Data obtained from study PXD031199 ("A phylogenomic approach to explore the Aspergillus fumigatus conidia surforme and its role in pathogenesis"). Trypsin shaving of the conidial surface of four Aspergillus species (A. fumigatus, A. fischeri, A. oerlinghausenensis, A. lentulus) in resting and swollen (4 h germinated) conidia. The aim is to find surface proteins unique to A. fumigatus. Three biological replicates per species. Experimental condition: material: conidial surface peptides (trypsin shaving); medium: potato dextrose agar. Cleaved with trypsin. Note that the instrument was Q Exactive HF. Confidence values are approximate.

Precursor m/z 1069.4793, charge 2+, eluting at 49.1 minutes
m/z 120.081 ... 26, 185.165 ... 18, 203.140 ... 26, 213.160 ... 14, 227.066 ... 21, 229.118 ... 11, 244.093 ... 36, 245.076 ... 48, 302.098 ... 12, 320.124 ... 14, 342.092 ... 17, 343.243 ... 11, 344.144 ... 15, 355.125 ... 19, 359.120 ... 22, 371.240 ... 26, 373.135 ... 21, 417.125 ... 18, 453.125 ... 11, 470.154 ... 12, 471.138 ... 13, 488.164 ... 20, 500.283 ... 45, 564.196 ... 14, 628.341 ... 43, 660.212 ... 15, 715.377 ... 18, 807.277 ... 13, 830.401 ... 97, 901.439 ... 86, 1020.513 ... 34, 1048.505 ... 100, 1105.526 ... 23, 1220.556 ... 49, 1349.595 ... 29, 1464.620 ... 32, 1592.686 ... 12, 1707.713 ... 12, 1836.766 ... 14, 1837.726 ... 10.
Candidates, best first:
  RTIEQSDAFGDEDQDEVLA - 0.99
Chemical formula: C88H136N24O38
Bonds covered: 15 of 18
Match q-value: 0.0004
Termini: one end was not made by the enzyme
Peak assignments: b9 = 1048.505; b7 = 830.401; b8 = 901.439; b11 = 1220.556; internal-DE = 245.076; b4 = 500.283; b5 = 628.341; internal-DQ = 244.093; a9 = 1020.513; b13 = 1464.620; b12 = 1349.595; immonium F = 120.081; b3 = 371.240; y2 = 203.140; b10 = 1105.526; internal-DQD = 359.120; internal-DE-H2O = 227.066; internal-EDQ = 373.135; internal-DEDQ = 488.164; internal-EDQ-H2O = 355.125; internal-GDED = 417.125; internal-VL-CO = 185.165; b6 = 715.377; internal-DEV = 344.144; internal-VL = 213.160; b16 = 1836.766; internal-FGD = 320.124; b14 = 1592.686; b15 = 1707.713; internal-GDE = 302.098; a3 = 343.243; internal-EV = 229.118